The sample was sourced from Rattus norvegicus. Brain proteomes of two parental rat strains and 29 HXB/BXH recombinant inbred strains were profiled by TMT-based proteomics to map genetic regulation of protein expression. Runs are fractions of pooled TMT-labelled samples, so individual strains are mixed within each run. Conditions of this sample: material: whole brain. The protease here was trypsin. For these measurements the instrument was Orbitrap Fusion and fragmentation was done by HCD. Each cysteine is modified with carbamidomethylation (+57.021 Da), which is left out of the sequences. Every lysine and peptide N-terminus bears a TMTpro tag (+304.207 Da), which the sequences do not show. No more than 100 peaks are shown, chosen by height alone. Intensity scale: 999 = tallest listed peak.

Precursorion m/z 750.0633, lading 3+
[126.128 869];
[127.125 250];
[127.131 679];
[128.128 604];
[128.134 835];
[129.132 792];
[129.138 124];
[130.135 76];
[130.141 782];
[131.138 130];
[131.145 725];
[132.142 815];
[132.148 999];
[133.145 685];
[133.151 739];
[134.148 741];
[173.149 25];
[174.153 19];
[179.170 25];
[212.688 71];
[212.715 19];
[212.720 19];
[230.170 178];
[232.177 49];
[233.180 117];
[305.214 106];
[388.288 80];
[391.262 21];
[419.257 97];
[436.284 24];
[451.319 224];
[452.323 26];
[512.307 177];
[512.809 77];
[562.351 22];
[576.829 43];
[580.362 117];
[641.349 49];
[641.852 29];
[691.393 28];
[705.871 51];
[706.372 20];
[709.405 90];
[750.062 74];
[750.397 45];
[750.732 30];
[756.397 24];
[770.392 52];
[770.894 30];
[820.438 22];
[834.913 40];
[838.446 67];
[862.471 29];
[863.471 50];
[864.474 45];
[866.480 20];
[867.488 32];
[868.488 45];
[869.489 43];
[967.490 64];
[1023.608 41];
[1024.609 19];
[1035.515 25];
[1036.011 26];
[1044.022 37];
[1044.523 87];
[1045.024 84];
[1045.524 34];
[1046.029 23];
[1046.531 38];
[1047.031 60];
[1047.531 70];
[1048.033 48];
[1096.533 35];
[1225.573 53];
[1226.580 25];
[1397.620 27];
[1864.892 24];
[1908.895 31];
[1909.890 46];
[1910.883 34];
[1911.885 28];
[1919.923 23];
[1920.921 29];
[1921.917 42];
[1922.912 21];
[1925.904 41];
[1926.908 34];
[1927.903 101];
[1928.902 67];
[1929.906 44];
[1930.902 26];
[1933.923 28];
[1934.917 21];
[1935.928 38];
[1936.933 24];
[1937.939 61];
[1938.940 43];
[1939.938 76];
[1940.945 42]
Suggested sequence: NKGDEEEEEEK
Confidence: secure, 99%
Theoretical neutral mass: 2247.1688 Da | Precursor error: -0.3 ppm | Bonds covered: 9 of 10 | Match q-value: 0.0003 | Protein match: Calnexin (Canx, P35565) | Organism: Rattus norvegicus | Neutral mass: 2247.168 Da | Stretches of unproven order: G3-D4
Interpreted peaks:
mz,ion
132.148,reporter
126.128,reporter
128.134,reporter
132.142,reporter
129.132,reporter
130.141,reporter
134.148,reporter
133.151,reporter
131.145,reporter
133.145,reporter
127.131,reporter
128.128,reporter
127.125,reporter
451.319,y_1
512.307,b_4++
131.138,reporter
129.138,reporter
580.362,y_2
305.214,cleaved tag
419.257,b_1
709.405,y_3
512.809,b_4++ 13C
130.135,reporter
750.062,parent+++
838.446,y_4
967.490,y_5
1225.573,y_7
770.392,b_8++
705.871,b_7++
641.349,b_6++
750.397,parent+++ 13C
576.829,b_5++
1023.608,b_4
834.913,b_9++
1096.533,y_6
770.894,b_8++ 13C
750.732,parent+++ 13C2
641.852,b_6++ 13C
691.393,y_3-H2O
1397.620,y_9
452.323,y_1 13C
1226.580,y_7 13C
820.438,y_4-H2O
562.351,y_2-H2O
391.262,a_1
706.372,b_7++ 13C
1024.609,b_4 13C